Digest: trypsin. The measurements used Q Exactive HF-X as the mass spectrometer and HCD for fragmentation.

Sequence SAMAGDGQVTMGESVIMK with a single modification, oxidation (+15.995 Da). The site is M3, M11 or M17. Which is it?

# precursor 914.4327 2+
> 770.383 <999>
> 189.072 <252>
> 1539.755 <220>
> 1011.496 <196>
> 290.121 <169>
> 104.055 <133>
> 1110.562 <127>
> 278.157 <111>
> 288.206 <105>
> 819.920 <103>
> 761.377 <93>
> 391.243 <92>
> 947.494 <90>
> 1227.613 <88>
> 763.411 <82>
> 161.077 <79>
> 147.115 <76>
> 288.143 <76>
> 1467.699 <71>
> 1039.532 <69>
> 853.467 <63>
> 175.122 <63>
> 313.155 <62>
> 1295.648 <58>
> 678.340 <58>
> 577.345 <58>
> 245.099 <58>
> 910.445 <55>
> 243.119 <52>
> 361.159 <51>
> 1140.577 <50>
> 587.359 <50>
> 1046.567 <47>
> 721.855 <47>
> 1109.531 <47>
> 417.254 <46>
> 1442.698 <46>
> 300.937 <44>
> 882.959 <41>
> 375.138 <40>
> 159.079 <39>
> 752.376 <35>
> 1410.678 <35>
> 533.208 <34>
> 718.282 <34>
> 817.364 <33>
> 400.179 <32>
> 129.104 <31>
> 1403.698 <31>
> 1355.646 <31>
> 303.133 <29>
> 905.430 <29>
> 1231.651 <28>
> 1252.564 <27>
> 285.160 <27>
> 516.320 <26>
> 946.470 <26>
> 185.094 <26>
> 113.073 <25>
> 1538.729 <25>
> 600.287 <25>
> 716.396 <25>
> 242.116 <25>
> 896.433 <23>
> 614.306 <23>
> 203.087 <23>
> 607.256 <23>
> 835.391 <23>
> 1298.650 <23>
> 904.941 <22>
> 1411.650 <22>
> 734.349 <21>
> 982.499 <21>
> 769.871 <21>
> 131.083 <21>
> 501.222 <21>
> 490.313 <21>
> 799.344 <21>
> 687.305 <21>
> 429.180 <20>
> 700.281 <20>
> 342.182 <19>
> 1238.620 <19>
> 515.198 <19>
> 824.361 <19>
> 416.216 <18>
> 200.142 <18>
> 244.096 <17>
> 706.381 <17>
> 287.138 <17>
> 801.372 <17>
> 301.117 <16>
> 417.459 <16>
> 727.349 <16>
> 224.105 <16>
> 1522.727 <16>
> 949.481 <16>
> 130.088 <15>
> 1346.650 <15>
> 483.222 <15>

Placement on M11 fits y2 at 278.157, y3 at 391.243 and y7 at 763.411; placement on M17 does not. b3 at 290.121, y9 at 1011.496 and y10 at 1110.562 can be matched with the modification on M11, but not with it on M3. Localized to M11: SAMAGDGQVTM(+15.99)GESVIMK.

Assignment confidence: 99%
Peak labels:
| m/z | ion |
|---|---|
| 147.115 | y1 |
| 278.157 | y2 |
| 391.243 | y3 |
| 490.313 | y4 |
| 577.345 | y5 |
| 706.381 | y6 |
| 763.411 | y7 |
| 910.445 | y8 |
| 1011.496 | y9 |
| 1110.562 | y10 |
| 1238.620 | y11 |
| 1295.648 | y12 |
| 1410.678 | y13 |
| 1467.699 | y14 |
| 734.349 | y14 2+ |
| 1538.729 | y15 |
| 769.871 | y15 2+ |
| 835.391 | y16 2+ |
| 159.079 | b2 |
| 290.121 | b3 |
| 361.159 | b4 |
| 533.208 | b6 |
| 718.282 | b8 |
| 817.364 | b9 |
| 129.104 | y1-H2O |
| 130.088 | y1-NH3 |
| 947.494 | y9-CH4SO |
| 1046.567 | y10-CH4SO |
| 1231.651 | y12-CH4SO |
| 1403.698 | y14-CH4SO |
| 515.198 | b6-H2O |
| 700.281 | b8-H2O |
| 799.344 | b9-H2O |
| 131.083 | a2 |
| 905.430 | precursor-H2O 2+ |
| 244.096 | internal-AGD |
| 285.160 | internal-GQV |
| 301.117 | internal-DGQ |
| 375.138 | internal-MAGD |
| 104.055 | imm(M) |
Probably mixed in: GMVPSGASTGEHEAVELR/2 at m/z 913.95, with y1 175.122, b2 189.072, b3 288.143, y2 288.206, y3 417.254, y4 516.320, y5 587.359, b7 600.287, y7 853.467, y9 1039.532, y10 1140.577, y11 1227.613, y12 1298.650, y14 1442.698, y15 1539.755